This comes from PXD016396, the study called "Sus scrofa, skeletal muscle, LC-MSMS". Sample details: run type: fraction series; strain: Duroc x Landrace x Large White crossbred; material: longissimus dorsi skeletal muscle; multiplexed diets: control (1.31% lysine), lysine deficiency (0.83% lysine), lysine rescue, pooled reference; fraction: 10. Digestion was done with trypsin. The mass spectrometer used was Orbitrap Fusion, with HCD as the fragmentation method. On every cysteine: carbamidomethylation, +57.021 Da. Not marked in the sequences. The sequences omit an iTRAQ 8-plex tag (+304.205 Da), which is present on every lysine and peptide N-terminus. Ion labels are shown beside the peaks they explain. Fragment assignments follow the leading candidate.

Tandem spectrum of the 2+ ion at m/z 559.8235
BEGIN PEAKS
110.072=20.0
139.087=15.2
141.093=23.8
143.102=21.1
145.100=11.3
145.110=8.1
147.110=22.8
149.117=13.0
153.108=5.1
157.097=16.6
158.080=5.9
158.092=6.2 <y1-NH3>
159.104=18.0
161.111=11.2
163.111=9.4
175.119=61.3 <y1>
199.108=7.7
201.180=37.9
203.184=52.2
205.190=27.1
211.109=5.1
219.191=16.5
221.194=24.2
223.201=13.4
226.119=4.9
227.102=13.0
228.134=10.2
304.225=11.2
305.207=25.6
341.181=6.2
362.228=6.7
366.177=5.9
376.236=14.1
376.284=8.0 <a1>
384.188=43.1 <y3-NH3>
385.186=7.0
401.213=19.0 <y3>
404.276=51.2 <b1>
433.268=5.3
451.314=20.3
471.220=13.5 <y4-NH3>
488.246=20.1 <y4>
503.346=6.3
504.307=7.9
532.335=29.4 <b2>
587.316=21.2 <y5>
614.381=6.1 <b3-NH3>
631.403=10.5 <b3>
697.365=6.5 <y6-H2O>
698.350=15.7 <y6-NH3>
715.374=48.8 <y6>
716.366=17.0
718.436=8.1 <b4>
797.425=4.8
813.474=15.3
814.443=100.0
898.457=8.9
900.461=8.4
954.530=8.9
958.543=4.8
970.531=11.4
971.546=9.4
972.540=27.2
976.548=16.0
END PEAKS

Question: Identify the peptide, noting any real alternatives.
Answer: VQVSPER
P(correct): 98%